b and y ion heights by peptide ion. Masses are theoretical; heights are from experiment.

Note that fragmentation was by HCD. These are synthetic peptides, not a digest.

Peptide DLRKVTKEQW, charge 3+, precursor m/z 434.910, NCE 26
205.097 <625> (y1)
229.118 <27> (b2)
257.161 <31> (b4^2+)
306.695 <337> (b5^2+)
333.156 <43> (y2)
357.219 <48> (b6^2+)
385.219 <104> (b3)
395.708 <34> (y6^2+)
421.266 <167> (b7^2+)
459.756 <22> (y7^2+)
462.198 <23> (y3)
485.788 <208> (b8^2+)
513.314 <325> (b4)
537.806 <135> (y8^2+)
549.817 <1000> (b9^2+)
590.293 <82> (y4)
612.383 <65> (b5)
691.341 <360> (y5)
713.430 <36> (b6)
790.409 <29> (y6)
841.525 <39> (b7)
970.568 <21> (b8)

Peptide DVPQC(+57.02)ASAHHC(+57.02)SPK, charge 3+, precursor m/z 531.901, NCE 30
147.113 <14> (y1)
215.103 <122> (b2)
244.166 <60> (y2)
314.647 <45> (y5^2+)
331.198 <29> (y3)
383.177 <16> (y6^2+)
491.228 <36> (y4)
497.730 <22> (y9^2+)
577.745 <190> (y10^2+)
628.287 <90> (y5)
641.774 <95> (y11^2+)
690.301 <1000> (y12^2+)
765.346 <26> (y6)
836.383 <16> (y7)
923.415 <22> (y8)
994.452 <22> (y9)
1154.483 <51> (y10)

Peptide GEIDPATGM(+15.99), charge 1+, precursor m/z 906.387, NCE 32
166.053 <190> (y1)
187.071 <160> (b2)
223.075 <144> (y2)
300.155 <53> (b3)
324.122 <393> (y3)
395.159 <67> (y4)
415.182 <97> (b4)
492.212 <1000> (y5)
512.235 <60> (b5)
583.272 <126> (b6)
607.239 <86> (y6)
684.320 <132> (b7)
720.323 <6> (y7)
741.341 <58> (b8)

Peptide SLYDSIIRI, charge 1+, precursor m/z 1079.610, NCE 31
201.123 <64> (b2)
288.203 <42> (y2)
364.187 <37> (b3)
479.214 <100> (b4)
566.246 <138> (b5)
601.403 <1000> (y5)
679.330 <64> (b6)
792.414 <36> (b7)
948.515 <180> (b8)

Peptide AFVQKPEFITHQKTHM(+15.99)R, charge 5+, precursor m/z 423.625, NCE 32
175.119 <417> (y1)
219.113 <375> (b2)
322.154 <86> (y2)
336.197 <44> (b6^2+)
344.682 <40> (y5^2+)
408.711 <129> (y6^2+)
446.240 <69> (b4)
459.213 <110> (y3)
474.253 <61> (b8^2+)
477.240 <298> (y7^2+)
514.261 <529> (y12^3+)
527.764 <459> (y8^2+)
556.959 <211> (y13^3+)
560.261 <264> (y4)
584.306 <297> (y9^2+)
657.840 <398> (y10^2+)
688.356 <234> (y5)
722.362 <261> (y11^2+)
770.888 <1000> (y12^2+)
816.414 <191> (y6)
834.936 <91> (y13^2+)
953.473 <87> (y7)
1054.521 <70> (y8)

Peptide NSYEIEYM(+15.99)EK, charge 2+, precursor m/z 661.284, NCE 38
147.113 <254> (y1)
202.082 <1000> (b2)
276.155 <474> (y2)
365.146 <747> (b3)
414.694 <11> (y6^2+)
423.191 <806> (y3)
479.215 <22> (y7^2+)
494.188 <119> (b4)
586.254 <848> (y4)
604.263 <23> (y9^2+)
715.297 <608> (y5)
828.381 <475> (y6)
957.423 <242> (y7)
1120.487 <89> (y8)
1207.519 <13> (y9)

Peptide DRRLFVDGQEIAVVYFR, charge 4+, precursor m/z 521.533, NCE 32
175.119 <112> (y1)
243.129 <22> (y3^2+)
292.663 <34> (y4^2+)
322.187 <46> (y2)
394.232 <29> (b6^2+)
451.746 <205> (b7^2+)
480.257 <89> (b8^2+)
485.251 <252> (y3)
544.286 <225> (b9^2+)
584.319 <315> (y4)
608.807 <1000> (b10^2+)
665.349 <231> (b11^2+)
683.388 <236> (y5)
700.868 <392> (b12^2+)
750.402 <115> (b13^2+)
754.425 <320> (y6)
867.509 <27> (y7)

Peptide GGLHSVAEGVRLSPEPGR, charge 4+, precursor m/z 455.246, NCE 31
115.050 <13> (b2)
165.100 <144> (y3^2+)
175.119 <168> (y1)
228.134 <15> (b3)
232.140 <84> (y2)
329.193 <1000> (y3)
365.193 <66> (b4)
376.190 <29> (b8^2+)
452.225 <70> (b5)
456.253 <22> (y13^3+)
456.257 <22> (y8^2+)
458.236 <30> (y4)
505.791 <26> (y9^2+)
532.286 <102> (b11^2+)
534.301 <483> (y10^2+)
551.294 <96> (b6)
555.289 <65> (y5)
588.828 <88> (b12^2+)
598.823 <461> (y11^2+)
622.331 <111> (b7)
632.344 <607> (b13^2+)
634.341 <159> (y12^2+)
727.392 <134> (y14^2+)
745.392 <39> (b15^2+)
907.463 <24> (b10)

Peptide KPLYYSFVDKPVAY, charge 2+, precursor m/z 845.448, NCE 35
182.081 <416> (y1)
226.155 <819> (b2)
253.118 <520> (y2)
339.239 <841> (b3)
352.187 <129> (y3)
449.239 <1000> (y4)
502.302 <904> (b4)
577.334 <438> (y5)
621.332 <59> (b10^2+)
665.366 <635> (b5)
669.858 <276> (b11^2+)
692.361 <207> (y6)
719.392 <133> (b12^2+)
752.398 <334> (b6)
754.911 <75> (b13^2+)
781.401 <66> (y13^2+)
791.430 <105> (y7)
899.466 <545> (b7)
938.498 <103> (y8)
998.535 <630> (b8)
1025.530 <119> (y9)
1113.562 <776> (b9)
1188.594 <102> (y10)
1241.656 <201> (b10)
1351.657 <51> (y11)